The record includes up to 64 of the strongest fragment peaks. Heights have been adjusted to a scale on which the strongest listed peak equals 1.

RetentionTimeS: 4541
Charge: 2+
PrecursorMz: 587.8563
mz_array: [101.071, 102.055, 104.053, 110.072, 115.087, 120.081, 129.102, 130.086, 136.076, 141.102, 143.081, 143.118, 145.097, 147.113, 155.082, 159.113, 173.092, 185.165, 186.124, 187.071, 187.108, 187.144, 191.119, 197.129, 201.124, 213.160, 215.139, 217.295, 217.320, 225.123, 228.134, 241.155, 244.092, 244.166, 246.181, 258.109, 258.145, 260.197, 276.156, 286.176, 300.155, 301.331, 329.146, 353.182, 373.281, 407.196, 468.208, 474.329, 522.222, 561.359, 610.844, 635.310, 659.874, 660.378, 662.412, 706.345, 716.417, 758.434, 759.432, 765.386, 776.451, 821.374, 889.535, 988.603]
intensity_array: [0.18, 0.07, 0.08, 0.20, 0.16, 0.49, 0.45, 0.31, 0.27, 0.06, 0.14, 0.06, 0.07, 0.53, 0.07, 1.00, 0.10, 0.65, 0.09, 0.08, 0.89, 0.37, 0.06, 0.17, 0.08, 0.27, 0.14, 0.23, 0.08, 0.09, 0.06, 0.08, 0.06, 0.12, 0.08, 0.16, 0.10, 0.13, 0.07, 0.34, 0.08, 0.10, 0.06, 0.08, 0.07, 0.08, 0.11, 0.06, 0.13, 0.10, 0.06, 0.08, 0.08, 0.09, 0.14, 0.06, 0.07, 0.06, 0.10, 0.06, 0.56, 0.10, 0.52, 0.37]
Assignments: 129.102 [y1-H2O] | 130.086 [y1-NH3] | 147.113 [y1] | 159.113 [a2] | 185.165 [VL-CO internal] | 187.108 [b2] | 187.144 [TL-CO internal] | 197.129 [TL-H2O internal] | 213.160 [VL internal] | 215.139 [TL internal] | 228.134 [LN internal] | 260.197 [y2] | 286.176 [b3] | 373.281 [y3] | 474.329 [y4] | 561.359 [y5] | 662.412 [y6] | 758.434 [y7-H2O] | 759.432 [y7-NH3] | 776.451 [y7] | 889.535 [y8] | 988.603 [y9]
Call: SVVLNTSTLLK [99%]
Mods: none; Cleavages seen: 9 of 10; Source protein: E3 ubiquitin-protein ligase TTC3 (Ttc3, O88196); Location: 833-843; Measured neutral mass: 1173.698 Da; Residues the ladder does not order: S1-V2

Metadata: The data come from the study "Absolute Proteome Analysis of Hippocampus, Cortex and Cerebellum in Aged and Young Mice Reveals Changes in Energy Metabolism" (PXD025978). The sample was sourced from Mus musculus. Recorded for this sample: strain: C57BL/10J; extract: SDS lysate, MED FASP LysC and trypsin digest. The digest was prepared with trypsin. Data were collected with HCD fragmentation on Q Exactive HF.